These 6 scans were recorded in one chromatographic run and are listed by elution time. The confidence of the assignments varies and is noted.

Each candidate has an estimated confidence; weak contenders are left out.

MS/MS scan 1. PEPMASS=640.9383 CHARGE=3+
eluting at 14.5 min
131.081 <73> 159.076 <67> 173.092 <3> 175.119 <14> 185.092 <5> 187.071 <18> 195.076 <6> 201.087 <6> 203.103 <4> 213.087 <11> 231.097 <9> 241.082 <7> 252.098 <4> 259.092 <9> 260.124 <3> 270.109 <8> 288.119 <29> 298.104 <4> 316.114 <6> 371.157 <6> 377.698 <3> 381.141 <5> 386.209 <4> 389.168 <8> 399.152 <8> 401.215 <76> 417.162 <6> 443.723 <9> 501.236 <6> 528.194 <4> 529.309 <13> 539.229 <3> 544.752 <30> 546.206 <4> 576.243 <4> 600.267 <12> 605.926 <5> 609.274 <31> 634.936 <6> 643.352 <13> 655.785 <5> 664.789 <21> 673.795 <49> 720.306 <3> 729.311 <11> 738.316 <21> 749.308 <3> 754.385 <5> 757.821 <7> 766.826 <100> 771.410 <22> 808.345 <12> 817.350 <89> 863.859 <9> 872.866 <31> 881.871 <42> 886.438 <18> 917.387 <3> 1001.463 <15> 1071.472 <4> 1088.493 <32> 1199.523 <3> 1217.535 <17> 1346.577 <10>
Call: SAETGEEESDDQNKPER - 99%
PTMs: none; Theoretical neutral mass: 1919.7981 Da; Error: -2.6 ppm; Matched intensity: 94%
Annotated peaks: 175.119 y1, 401.215 y3, 529.309 y4, 643.352 y5, 771.410 y6, 386.209 y6++, 886.438 y7, 443.723 y7++, 1001.463 y8, 501.236 y8++, 1088.493 y9, 544.752 y9++, 1217.535 y10, 609.274 y10++, 1346.577 y11, 673.795 y11++, 738.316 y12++, 766.826 y13++, 817.350 y14++, 881.871 y15++, 917.387 y16++, 159.076 b2, 288.119 b3, 389.168 b4, 754.385 y6-NH3, 377.698 y6-NH3++, 1071.472 y9-NH3, 1199.523 y10-H2O, 600.267 y10-H2O++, 664.789 y11-H2O++, 729.311 y12-H2O++, 757.821 y13-H2O++, 808.345 y14-H2O++, 872.866 y15-H2O++, 270.109 b3-H2O, 371.157 b4-H2O, 131.081 a2, 260.124 a3, 634.936 p-H2O+++, 173.092 int. AE-CO, 187.071 int. GE, 201.087 int. AE, 203.103 int. ET-CO, 213.087 int. ET-H2O, 231.097 int. ET, 241.082 int. EE-H2O, 259.092 int. EE, 298.104 int. GEE-H2O, 316.114 int. GEE, 417.162 int. ETGE

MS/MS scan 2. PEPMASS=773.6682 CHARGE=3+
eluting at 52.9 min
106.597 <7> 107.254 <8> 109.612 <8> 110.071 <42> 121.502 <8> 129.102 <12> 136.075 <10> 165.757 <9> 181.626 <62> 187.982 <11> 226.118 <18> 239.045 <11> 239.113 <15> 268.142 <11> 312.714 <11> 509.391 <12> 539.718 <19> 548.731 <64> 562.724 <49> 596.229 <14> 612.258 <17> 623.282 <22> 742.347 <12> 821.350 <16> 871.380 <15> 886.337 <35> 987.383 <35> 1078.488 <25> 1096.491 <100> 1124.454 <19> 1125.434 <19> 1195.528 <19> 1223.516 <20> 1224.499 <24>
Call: SSSGEHWDTHVPQETW[+15.9949]YEK - 35%
Annotated peaks: 742.347 y5, 871.380 y6, 1096.491 y8, 886.337 b8, 987.383 b9, 1124.454 b10, 562.724 b10++, 1223.516 b11, 612.258 b11++, 129.102 y1-H2O, 623.282 y4-H2O, 1078.488 y8-H2O, 226.118 int. PQ, 239.113 int. TH, 821.350 int. PQETW[+15.9949]Y, 110.071 imm(H), 136.075 imm(Y)

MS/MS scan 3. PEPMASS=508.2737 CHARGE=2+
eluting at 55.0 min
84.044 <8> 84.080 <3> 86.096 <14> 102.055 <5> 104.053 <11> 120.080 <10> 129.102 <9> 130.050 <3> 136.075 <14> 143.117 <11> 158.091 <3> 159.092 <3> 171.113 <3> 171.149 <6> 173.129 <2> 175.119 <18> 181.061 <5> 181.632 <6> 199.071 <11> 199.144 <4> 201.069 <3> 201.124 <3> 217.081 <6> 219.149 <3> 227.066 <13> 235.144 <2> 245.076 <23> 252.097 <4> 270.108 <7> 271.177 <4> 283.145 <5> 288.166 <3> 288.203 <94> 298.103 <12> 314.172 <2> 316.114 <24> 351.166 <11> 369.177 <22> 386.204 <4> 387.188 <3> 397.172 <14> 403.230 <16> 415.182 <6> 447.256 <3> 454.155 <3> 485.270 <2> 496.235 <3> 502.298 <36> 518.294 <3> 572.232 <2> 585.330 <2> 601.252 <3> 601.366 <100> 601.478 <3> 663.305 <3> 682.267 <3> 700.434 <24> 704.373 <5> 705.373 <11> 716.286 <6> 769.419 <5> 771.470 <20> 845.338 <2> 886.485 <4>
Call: EDAVVDVLR - 60% or EDAVVVDLR - 35%
Annotated peaks for the leading candidate: 175.119 y1, 288.203 y2, 502.298 y4, 601.366 y5, 700.434 y6, 771.470 y7, 245.076 b2, 316.114 b3, 415.182 b4, 158.091 y1-NH3, 271.177 y2-NH3, 485.270 y4-NH3, 227.066 b2-H2O, 298.103 b3-H2O, 397.172 b4-H2O, 496.235 b5-H2O, 102.055 a1, 217.081 a2, 387.188 a4, 143.117 int. AV-CO, 171.113 int. AV, 171.149 int. VV-CO, 199.144 int. VV, 314.172 int. VVD, 84.044 imm(E-H2O), 86.096 imm(L/I)

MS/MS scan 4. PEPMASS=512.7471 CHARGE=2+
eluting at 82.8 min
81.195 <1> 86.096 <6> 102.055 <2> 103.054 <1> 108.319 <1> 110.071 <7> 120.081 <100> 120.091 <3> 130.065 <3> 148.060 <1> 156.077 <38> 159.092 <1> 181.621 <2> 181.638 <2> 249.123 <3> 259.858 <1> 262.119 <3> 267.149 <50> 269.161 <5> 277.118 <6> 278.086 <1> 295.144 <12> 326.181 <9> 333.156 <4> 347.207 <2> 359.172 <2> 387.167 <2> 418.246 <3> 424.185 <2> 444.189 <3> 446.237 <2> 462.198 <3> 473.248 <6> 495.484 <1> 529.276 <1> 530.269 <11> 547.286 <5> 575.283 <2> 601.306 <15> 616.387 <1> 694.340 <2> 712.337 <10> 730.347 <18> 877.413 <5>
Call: FFEAGFGIH - 99%
PTMs: none; Theoretical neutral mass: 1023.4814 Da; Error: -1.7 ppm; Matched intensity: 87%
Annotated peaks: 156.077 y1, 269.161 y2, 326.181 y3, 473.248 y4, 530.269 y5, 601.306 y6, 730.347 y7, 877.413 y8, 295.144 b2, 424.185 b3, 712.337 y7-H2O, 267.149 a2, 249.123 int. FE-CO, 262.119 int. GFG, 277.118 int. FE, 333.156 int. AGFG, 86.096 imm(L/I), 102.055 imm(E), 110.071 imm(H), 120.081 imm(F)

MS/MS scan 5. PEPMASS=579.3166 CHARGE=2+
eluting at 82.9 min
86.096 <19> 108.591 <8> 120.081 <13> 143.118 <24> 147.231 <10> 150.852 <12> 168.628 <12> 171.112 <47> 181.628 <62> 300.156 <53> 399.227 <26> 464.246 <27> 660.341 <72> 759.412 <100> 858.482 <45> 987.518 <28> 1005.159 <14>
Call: VAEVVGNLSNR - 90%
PTMs: none; Theoretical neutral mass: 1156.6200 Da; Error: -1.2 ppm; Matched intensity: 72%
Annotated peaks: 660.341 y6, 759.412 y7, 858.482 y8, 987.518 y9, 171.112 b2, 300.156 b3, 399.227 b4, 143.118 a2, 86.096 imm(L/I)

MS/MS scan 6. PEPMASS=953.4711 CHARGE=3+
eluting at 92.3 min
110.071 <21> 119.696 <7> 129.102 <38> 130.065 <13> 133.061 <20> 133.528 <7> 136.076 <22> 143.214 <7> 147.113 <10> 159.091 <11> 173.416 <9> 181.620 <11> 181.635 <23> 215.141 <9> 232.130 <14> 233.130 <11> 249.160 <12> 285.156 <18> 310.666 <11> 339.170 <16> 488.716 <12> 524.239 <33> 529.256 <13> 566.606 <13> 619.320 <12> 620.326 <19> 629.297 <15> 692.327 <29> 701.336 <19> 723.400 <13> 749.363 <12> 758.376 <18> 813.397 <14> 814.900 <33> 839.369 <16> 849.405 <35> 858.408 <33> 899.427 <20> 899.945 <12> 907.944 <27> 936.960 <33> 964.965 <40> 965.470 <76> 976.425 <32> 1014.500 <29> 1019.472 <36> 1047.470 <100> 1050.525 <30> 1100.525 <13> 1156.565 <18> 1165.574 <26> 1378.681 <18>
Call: RSAEYMTHAPLGSLNSVGGVATEINAVN - 90%
PTMs: none; Theoretical neutral mass: 2857.4029 Da; Error: -4.0 ppm; Matched intensity: 65%
Annotated peaks: 133.061 y1, 232.130 y2, 839.369 b7, 976.425 b8, 488.716 b8++, 1047.470 b9, 524.239 b9++, 629.297 b11++, 701.336 b13++, 814.900 b15++, 858.408 b16++, 907.944 b17++, 964.965 b19++, 1014.500 b20++, 1100.525 b22++, 285.156 y3-H2O, 813.397 y8-H2O, 692.327 b13-H2O++, 749.363 b14-NH3++, 849.405 b16-H2O++, 899.427 b17-NH3++, 1156.565 b23-NH3++, 1019.472 a9, 110.071 imm(H), 136.076 imm(Y), 965.470 b19++ iso1

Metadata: The sample is from Arabidopsis thaliana. The sample: genotype: DCS3 overexpression (HA tag); treatment: immunoprecipitation bait DCS3 (HA tag). enzyme=trypsin. Note that the data were acquired on Orbitrap Fusion with HCD fragmentation.